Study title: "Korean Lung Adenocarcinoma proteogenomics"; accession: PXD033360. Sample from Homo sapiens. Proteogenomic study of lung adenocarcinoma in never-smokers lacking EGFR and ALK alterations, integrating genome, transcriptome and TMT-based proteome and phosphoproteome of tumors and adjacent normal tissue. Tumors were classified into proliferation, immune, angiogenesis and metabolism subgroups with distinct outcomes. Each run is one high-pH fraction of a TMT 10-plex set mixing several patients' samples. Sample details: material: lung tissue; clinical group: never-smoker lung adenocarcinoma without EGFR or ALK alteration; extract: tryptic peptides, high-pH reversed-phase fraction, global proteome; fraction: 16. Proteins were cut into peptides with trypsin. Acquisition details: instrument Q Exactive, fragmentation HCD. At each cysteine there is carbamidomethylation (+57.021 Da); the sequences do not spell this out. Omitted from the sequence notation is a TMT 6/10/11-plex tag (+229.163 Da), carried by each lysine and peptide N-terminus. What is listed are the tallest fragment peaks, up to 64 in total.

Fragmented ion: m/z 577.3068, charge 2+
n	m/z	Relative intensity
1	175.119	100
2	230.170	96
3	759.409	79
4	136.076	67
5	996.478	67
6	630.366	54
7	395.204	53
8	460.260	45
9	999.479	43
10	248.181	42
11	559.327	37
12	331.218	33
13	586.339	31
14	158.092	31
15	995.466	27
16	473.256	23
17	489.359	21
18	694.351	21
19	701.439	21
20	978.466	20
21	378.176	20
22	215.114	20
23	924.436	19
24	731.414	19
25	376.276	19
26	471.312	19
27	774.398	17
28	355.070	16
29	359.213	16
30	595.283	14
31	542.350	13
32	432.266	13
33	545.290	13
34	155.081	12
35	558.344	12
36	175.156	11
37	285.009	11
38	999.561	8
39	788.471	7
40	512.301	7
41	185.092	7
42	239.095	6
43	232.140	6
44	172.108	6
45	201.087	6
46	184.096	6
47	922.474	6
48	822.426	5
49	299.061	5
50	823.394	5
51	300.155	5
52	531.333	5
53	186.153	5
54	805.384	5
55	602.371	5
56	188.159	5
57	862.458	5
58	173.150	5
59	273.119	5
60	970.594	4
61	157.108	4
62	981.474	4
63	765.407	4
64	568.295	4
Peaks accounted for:
- Imm-Y, 136.076
- y1-H2O, 157.108
- y1-NH3, 158.092
- y1, 175.119
- int AE, 201.087
- y2-NH3, 215.114
- whole tag, 230.170
- y2, 232.140
- int EVA, 300.155
- b1, 331.218
- y3-NH3, 378.176
- y3, 395.204
- a2, 432.266
- b2, 460.260
- a3, 531.333
- b3, 559.327
- parent-H2O++, 568.295
- y5, 595.283
- a4, 602.371
- b4, 630.366
- y6, 694.351
- a5, 731.414
- b5, 759.409
- y7-H2O, 805.384
- y7, 823.394
- b6, 922.474
Leading candidate: TEVAEYGR (99%)
Chemical formula: C47[13C]4H81N12[15N]O17
Theoretical neutral mass: 1152.5978 Da
Share of listed intensity explained: 57%
Protein: Sterile alpha motif domain-containing protein 9-like (SAMD9L, Q8IVG5)
Position in protein: 974-981
Protein's organism: Homo sapiens
Observed mass: 1152.599 Da